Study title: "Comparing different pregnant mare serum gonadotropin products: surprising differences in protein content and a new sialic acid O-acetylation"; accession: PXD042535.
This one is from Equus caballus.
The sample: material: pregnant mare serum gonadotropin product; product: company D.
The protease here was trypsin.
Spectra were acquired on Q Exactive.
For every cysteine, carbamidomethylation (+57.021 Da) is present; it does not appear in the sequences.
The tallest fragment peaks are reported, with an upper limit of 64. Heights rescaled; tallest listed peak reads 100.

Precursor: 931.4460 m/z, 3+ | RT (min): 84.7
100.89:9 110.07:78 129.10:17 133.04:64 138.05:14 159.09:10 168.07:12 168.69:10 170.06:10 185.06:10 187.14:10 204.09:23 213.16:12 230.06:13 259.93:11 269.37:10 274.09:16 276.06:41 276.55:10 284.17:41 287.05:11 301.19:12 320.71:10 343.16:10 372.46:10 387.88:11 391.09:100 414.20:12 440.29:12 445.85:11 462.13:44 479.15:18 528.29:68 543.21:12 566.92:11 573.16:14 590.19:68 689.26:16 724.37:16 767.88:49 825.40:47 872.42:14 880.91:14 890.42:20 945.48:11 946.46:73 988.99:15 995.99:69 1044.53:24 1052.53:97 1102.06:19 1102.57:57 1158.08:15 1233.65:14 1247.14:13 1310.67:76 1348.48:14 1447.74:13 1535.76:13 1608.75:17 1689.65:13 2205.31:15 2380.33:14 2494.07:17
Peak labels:
  284.17 y2
  528.29 y4
  872.42 y7
  1310.67 y11
  1447.74 y12
  724.37 y12++
  767.88 y13++
  825.40 y14++
  946.46 y16++
  995.99 y17++
  1052.53 y18++
  1102.06 y19++
  276.06 b2
  391.09 b3
  462.13 b4
  590.19 b5
  689.26 b6
  129.10 y1-H2O
  880.91 y15-H2O++
  573.16 b5-NH3
  133.04 a1
  213.16 internal VL
  414.20 internal DAQV
  440.29 internal QVLV
  110.07 Imm-H
Call: CDDAQVLVLEDSHPEVLSQEPFHK
Posterior probability: 99%
PTMs: only the fixed ones; Precursor mass error: +1.4 ppm; Matched intensity: 66%; Cleavages seen: 14 of 23; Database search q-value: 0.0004; Protein: Macrophage colony-stimulating factor 1 receptor (CSF1R, A0A9L0S2G1); Position in protein: 439-462; Residues the ladder does not order: C1-D2, L9-E10, P14-L17, S18-E20, P21-F22, H23-K24